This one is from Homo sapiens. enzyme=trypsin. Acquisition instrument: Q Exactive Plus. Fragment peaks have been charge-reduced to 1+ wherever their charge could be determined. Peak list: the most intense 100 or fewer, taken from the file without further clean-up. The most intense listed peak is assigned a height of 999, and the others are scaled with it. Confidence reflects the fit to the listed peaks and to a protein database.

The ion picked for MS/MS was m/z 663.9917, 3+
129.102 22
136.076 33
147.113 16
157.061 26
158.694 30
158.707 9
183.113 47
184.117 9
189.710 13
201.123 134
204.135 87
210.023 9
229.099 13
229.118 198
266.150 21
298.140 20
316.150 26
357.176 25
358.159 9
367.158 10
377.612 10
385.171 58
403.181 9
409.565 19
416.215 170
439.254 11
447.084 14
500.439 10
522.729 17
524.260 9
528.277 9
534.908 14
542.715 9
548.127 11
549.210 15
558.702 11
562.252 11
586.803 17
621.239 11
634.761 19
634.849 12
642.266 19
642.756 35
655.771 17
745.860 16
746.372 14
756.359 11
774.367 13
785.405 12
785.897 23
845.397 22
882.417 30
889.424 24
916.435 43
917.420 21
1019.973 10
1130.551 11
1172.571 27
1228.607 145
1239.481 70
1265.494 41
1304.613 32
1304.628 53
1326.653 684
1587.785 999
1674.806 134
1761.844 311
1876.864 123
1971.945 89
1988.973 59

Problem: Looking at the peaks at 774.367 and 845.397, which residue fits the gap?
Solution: With a residue mass of 71.037, alanine (A) matches the gap of 71.030.

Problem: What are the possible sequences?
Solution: LDSSPSVSSTLAAKDDPDGK
How sure: near certain, 99%
Competing matches: none found

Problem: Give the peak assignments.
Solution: [(129.102, "y1-H2O"), (147.113, "y1"), (201.123, "a2"), (204.135, "y2"), (229.118, "b2"), (298.140, "b3-H2O"), (316.150, "b3"), (385.171, "b4-H2O"), (403.181, "b4"), (416.215, "y4"), (745.860, "y15++"), (756.359, "y7-H2O"), (774.367, "y7"), (785.405, "y16-H2O++"), (785.897, "y16-NH3++"), (845.397, "y8"), (916.435, "y9"), (1130.551, "y11"), (1304.628, "y13"), (1587.785, "y16"), (1674.806, "y17"), (1761.844, "y18"), (1876.864, "y19")]